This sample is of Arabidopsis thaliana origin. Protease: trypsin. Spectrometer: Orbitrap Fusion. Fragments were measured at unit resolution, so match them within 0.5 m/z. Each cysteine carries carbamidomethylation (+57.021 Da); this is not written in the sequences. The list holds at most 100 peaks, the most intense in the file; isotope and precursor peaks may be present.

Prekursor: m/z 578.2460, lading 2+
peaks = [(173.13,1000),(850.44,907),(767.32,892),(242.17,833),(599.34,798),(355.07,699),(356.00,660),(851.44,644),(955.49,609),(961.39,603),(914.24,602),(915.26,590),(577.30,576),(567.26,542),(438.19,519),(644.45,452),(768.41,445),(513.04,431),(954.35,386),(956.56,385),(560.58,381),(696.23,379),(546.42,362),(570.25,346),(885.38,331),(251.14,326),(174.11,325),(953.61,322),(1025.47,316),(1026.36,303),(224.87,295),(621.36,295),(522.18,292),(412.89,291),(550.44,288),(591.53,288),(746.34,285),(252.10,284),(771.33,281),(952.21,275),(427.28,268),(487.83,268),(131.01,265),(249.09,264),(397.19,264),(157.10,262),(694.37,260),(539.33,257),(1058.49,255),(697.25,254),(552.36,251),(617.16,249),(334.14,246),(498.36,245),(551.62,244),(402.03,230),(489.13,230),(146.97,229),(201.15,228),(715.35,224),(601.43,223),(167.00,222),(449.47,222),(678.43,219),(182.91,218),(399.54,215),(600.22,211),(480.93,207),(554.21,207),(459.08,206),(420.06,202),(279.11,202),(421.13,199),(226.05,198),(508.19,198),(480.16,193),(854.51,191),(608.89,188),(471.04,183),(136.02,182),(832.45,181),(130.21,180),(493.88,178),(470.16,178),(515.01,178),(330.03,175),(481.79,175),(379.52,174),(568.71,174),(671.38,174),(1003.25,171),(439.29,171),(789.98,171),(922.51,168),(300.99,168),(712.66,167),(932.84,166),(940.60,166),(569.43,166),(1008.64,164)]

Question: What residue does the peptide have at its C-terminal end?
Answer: Lysine (K).

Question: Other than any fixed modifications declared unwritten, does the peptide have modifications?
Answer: Yes; oxidation on M3.

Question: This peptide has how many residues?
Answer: 9 amino acid residues.

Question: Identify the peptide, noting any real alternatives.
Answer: LQM(+15.99)AEECMK
Certainty: 99%
Runners-up: none

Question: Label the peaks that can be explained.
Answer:
- 438.19: y_3
- 567.26: y_4
- 696.23: y_5
- 767.32: y_6
- 914.24: y_7
- 242.17: b_2
- 569.43: parent-H2O²⁺
- 439.29: y_3+i
- 768.41: y_6+i